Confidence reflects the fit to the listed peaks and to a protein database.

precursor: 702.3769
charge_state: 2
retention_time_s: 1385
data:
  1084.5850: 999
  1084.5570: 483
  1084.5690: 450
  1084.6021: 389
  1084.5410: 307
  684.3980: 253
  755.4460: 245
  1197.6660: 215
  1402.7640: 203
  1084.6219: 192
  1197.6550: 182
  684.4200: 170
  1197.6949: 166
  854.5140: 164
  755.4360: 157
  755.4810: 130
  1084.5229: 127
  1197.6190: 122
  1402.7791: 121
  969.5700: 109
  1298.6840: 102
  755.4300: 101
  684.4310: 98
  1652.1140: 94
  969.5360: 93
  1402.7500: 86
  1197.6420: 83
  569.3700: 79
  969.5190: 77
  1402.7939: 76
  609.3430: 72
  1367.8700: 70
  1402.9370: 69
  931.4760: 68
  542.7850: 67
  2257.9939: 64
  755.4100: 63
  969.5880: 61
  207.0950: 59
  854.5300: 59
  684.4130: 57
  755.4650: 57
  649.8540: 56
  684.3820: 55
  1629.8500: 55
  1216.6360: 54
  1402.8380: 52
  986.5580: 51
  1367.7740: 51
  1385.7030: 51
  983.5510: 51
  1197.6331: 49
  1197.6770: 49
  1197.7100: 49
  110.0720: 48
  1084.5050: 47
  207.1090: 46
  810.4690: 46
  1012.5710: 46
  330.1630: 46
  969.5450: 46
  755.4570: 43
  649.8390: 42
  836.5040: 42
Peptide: VRVLTDAVDDITS [99%]
Monoisotopic mass: 1402.7304 Da | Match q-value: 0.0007 | Neutral mass: 1402.739 Da
Assignments: y2 (207.0950), int LTD (330.1630), b10++ (542.7850), b5 (569.3700), b12++ (649.8540), b6 (684.3980), b7 (755.4460), b8-H2O (836.5040), b8 (854.5140), b9 (969.5360), b10 (1084.5690), b11 (1197.6420), b12 (1298.6840)

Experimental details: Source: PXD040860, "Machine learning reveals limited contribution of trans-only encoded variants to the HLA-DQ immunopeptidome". Material from Homo sapiens was analysed. Recorded for this sample: run type: fraction series; strain: IHW09063; material: HLA-homozygous B lymphoblastoid cells; medium: RPMI with 15% fetal bovine serum and sodium pyruvate; extract: HLA-DQ-bound peptides (SPVL3 antibody affinity eluate); fraction: RP-HPLC fraction 21. Data were acquired on peptides that had not been treated with a protease. MS used: TripleTOF 5600.